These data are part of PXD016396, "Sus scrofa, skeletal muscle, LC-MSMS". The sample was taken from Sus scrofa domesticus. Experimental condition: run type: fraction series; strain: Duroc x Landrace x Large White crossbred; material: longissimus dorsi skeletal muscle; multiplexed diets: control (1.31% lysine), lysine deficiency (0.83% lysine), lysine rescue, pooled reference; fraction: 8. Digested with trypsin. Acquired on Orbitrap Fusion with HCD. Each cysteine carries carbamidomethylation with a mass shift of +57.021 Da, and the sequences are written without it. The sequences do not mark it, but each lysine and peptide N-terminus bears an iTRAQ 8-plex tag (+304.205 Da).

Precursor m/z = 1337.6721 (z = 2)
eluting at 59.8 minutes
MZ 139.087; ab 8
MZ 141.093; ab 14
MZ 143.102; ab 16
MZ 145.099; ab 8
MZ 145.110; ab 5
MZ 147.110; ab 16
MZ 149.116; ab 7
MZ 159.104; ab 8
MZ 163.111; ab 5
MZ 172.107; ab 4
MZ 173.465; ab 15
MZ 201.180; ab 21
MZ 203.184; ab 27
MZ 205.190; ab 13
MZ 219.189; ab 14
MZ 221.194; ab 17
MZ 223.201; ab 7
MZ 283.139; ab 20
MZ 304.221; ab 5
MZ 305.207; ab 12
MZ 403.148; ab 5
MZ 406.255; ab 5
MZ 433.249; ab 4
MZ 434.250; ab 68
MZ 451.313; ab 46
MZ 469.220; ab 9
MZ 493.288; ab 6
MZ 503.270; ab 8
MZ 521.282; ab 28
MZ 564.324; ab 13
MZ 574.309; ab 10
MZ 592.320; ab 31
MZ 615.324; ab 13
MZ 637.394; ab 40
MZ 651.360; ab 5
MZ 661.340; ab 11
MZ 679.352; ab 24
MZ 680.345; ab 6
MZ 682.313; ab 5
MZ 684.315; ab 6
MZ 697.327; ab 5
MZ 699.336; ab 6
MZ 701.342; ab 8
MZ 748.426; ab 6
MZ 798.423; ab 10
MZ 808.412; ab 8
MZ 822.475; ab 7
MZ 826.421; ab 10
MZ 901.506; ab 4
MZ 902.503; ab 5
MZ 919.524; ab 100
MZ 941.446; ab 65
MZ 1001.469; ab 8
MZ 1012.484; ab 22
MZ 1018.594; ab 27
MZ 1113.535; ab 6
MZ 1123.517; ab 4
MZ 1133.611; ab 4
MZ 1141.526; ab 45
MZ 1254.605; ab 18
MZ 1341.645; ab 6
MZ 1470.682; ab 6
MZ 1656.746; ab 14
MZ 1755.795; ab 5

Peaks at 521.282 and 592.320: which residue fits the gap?
The spacing comes out at 71.038. That corresponds to alanine (A), residue mass 71.037.

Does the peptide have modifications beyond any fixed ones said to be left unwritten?
Nope.

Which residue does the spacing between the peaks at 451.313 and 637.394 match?
Subtraction gives 186.081, which matches the residue mass of tryptophan (W) (186.079).

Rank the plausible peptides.
ESASFDAEISEADVPGQWK
Posterior probability: 99%
Could also be: -

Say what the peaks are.
283.139  int(PGQ)
406.255  a1
434.250  b1
451.313  y1
469.220  int(PGQW)
493.288  a2
503.270  b2-18
521.282  b2
564.324  a3
574.309  b3-18
592.320  b3
637.394  y2
651.360  a4
661.340  b4-18
679.352  b4
748.426  y3-17
798.423  a5
808.412  b5-18
822.475  y4
826.421  b5
902.503  y5-17
919.524  y5
941.446  b6
1012.484  b7
1018.594  y6
1113.535  a8
1123.517  b8-18
1133.611  y7
1141.526  b8
1254.605  b9
1341.645  b10
1470.682  b11
1656.746  b13